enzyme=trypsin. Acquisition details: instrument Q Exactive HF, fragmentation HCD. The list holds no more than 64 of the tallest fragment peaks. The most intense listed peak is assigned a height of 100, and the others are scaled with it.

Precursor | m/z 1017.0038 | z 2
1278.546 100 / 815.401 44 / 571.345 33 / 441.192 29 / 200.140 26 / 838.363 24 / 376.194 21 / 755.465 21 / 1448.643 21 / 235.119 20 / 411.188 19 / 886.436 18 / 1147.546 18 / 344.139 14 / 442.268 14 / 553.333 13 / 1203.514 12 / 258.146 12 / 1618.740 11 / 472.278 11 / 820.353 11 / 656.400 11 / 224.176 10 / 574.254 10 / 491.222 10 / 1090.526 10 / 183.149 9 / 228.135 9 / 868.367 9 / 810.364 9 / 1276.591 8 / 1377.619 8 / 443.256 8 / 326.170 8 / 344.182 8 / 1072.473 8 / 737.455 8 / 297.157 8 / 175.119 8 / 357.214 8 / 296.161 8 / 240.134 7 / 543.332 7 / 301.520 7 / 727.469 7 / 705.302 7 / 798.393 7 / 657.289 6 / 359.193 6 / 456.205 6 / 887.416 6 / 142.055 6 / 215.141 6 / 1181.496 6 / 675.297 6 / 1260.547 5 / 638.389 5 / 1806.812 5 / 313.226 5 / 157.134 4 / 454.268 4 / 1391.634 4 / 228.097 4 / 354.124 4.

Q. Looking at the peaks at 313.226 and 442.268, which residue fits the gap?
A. A gap of 129.042 fits glutamate (E), residue mass 129.043.

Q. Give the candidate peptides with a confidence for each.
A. AIKETLVPPTDYTYPHMG (near certain, 98%)

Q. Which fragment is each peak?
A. 157.134: a2, 296.161: int PPT, 313.226: b3, 326.170: int ETL-H2O, 344.139: y3, 344.182: int ETL, 359.193: int KET, 411.188: int PPTD, 441.192: y4, 442.268: b4, 472.278: int IKET, 574.254: int PPTDY, 638.389: b6-H2O, 656.400: b6, 675.297: int PPTDYT, 705.302: y6, 727.469: a7, 737.455: b7-H2O, 755.465: b7, 868.367: y7, 1181.496: y10, 1260.547: y11-H2O, 1278.546: y11, 1377.619: y12

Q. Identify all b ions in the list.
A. b3, b4, b6 and b7.

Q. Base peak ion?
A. m/z 1278.546 = y11; the last 11 residues (PPTDYTYPHMG), charge 1+.

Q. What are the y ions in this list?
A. y3, y4, y6, y7, y10, y11 and y12.

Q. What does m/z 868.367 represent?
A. The ion y7 gives the peak at m/z 868.367; it corresponds to the last 7 residues (YTYPHMG), charge 1+.